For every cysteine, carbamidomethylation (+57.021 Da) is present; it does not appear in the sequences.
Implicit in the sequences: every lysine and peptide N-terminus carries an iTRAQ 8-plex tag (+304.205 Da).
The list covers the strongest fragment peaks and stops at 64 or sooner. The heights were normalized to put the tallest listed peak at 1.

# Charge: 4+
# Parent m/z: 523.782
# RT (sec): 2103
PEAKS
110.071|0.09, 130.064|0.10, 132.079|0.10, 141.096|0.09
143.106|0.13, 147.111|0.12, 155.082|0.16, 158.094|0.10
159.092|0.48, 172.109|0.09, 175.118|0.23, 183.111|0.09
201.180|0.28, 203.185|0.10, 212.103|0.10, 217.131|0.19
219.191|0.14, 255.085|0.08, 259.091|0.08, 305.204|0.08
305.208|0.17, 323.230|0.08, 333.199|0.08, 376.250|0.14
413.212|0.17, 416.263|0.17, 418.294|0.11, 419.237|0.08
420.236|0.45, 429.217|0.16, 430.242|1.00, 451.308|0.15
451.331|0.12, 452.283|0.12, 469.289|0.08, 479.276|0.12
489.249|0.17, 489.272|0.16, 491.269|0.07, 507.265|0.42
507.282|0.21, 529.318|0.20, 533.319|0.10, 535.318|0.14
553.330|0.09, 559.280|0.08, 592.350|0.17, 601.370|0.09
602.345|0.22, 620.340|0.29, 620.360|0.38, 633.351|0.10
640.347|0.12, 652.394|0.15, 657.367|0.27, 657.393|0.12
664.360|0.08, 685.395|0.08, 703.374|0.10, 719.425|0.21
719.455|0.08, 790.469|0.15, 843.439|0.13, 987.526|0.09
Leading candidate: DSIVATGGPFWQVPTGR
ID confidence: very strong, 99%
Mods: only the fixed ones; Molecular formula: C88[13C]7H146N25[15N]O27; Calculated mass: 2091.1056 Da; Matched intensity: 49%; Bonds covered: 10 of 16; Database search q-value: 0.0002; Measured neutral mass: 2091.099 Da; Order not fixed by the main ion series: T6-F10, P14-G16
Fragment ions:
| m/z | ion |
|---|---|
| 155.082 | int(GP) |
| 158.094 | y1-NH3 |
| 159.092 | immonium W |
| 175.118 | y1 |
| 212.103 | int(GGP) |
| 413.212 | y4-NH3 |
| 420.236 | b1 |
| 430.242 | y4 |
| 479.276 | a2 |
| 507.265 | b2 |
| 529.318 | y5 |
| 592.350 | a3 |
| 602.345 | b3-H2O |
| 620.360 | b3 |
| 640.347 | y6-NH3 |
| 657.367 | y6 |
| 719.425 | b4 |
| 790.469 | b5 |
| 843.439 | y7 |
| 987.526 | b8-H2O |

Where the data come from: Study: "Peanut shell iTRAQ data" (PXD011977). The sample was sourced from Arachis hypogaea. The sample: run type: fraction series; material: shell; extract: high-pH reversed-phase peptide fraction; itraq channels: mixed treatment conditions. Protease used: trypsin. Measured on TripleTOF 5600.